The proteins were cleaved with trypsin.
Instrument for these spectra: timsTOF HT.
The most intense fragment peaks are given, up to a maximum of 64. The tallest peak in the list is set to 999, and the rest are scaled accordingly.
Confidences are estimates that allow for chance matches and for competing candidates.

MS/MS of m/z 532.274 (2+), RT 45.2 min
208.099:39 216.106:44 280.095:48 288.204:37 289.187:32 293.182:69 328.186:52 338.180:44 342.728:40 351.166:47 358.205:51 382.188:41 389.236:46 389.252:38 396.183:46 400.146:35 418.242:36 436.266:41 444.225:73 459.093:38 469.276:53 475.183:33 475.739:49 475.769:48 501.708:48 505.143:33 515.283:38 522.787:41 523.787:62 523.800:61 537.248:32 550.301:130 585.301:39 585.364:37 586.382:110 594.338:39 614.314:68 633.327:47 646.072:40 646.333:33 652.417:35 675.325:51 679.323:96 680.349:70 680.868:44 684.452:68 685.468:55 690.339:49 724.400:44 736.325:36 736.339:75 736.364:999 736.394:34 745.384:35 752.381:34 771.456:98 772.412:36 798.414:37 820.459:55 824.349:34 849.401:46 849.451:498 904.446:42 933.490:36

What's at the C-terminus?
The residue is arginine (R).

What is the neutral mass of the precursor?
Take the m/z, subtract 1.00728, multiply what remains by 2, and you get 1062.533 Da.

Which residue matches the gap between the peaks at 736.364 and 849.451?
The difference is 113.087, which corresponds to leucine or isoleucine (L/I), residue mass 113.084.

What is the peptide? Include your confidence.
#1 DVIGEDFIR [0.95]

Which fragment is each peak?
m/z 736.364: y6
m/z 849.451: y7
m/z 550.301: y4
m/z 328.186: b3
m/z 288.204: y2
m/z 418.242: y3-NH3

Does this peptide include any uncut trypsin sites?
No.

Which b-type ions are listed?
b3.

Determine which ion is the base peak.
The peak at m/z 736.364 comes from y6, that is, the last 6 residues (GEDFIR), charge 1+.